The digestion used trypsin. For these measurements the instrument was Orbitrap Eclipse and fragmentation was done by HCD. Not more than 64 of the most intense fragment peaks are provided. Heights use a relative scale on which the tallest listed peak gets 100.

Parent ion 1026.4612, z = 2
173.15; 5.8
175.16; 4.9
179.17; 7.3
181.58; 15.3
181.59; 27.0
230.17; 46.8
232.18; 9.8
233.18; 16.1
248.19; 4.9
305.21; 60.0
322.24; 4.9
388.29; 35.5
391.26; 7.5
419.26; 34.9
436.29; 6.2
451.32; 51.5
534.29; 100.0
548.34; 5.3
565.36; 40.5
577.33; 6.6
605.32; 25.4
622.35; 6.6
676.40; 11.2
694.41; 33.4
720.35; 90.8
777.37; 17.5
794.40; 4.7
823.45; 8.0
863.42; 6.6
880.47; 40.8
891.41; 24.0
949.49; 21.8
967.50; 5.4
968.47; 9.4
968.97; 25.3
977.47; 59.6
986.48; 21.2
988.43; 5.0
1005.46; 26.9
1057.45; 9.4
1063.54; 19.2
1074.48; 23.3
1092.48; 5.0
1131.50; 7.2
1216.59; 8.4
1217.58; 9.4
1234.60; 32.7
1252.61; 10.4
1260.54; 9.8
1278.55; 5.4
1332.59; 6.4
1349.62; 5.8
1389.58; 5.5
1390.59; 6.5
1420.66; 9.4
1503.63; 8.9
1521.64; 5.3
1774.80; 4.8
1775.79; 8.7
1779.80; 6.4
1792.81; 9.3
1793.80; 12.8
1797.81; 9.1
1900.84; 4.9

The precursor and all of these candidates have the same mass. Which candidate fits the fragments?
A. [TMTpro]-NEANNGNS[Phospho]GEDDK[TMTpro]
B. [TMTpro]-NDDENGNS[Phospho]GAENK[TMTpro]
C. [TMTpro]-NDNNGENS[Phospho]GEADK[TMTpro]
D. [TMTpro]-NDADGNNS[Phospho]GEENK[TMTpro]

Result: D, [TMTpro]-NDADGNNS[Phospho]GEENK[TMTpro]. b and y ion matches: 2 for A, 5 for B, 4 for C and 12 for D.

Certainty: 99%
Identified fragments:
* 534.29 = b2
* 720.35 = b4
* 305.21 = intact tag
* 977.47 = parent-98^2
* 451.32 = y1
* 880.47 = y5
* 565.36 = y2
* 419.26 = b1
* 694.41 = y3
* 1234.60 = y9-98
* 1005.46 = b7
* 605.32 = b3
* 891.41 = b6
* 1074.48 = b8-98
* 949.49 = y6-98
* 1063.54 = y7-98
* 777.37 = b5
* 676.40 = y3-18
* 1260.54 = b10-98
* 1420.66 = y11-98
* 1503.63 = b12-98
* 823.45 = y4
* 391.26 = a1
* 1131.50 = b9-98
* 577.33 = a3
* 863.42 = a6
* 1390.59 = b11-98+i
* 1349.62 = y10-98
* 1389.58 = b11-98
* 548.34 = y2-17
* 988.43 = b7-17